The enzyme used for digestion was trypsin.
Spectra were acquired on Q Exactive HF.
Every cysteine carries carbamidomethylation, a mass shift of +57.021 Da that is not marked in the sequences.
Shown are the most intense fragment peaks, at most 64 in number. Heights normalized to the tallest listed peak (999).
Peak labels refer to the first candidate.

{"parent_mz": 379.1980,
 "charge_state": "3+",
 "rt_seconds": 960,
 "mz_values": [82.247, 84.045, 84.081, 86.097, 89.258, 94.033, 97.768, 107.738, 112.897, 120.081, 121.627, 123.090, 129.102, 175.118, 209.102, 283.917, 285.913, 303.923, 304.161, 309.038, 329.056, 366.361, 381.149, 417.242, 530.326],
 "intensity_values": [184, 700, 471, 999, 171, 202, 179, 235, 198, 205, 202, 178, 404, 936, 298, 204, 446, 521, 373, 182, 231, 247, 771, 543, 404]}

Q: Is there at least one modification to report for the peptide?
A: No modifications to list.

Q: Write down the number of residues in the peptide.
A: Length: 10 residues.

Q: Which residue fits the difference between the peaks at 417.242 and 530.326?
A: Between the peaks lies a gap of 113.084, matching leucine or isoleucine (L/I), for which the residue mass is 113.084.

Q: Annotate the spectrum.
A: y1+ = 175.118; y2+ = 304.161; y3+ = 417.242; y4+ = 530.326; b2+ = 209.102; b4+ = 381.149; immonium E-H2O = 84.045; immonium L/I = 86.097

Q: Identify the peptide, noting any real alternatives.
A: AHGDPQLLER
Certainty: high, 90%

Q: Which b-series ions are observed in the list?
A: b2 and b4.

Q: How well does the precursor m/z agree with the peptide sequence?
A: Theoretical m/z = 379.2000, thus error = -5.3 ppm.

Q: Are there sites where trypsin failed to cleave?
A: No missed sites.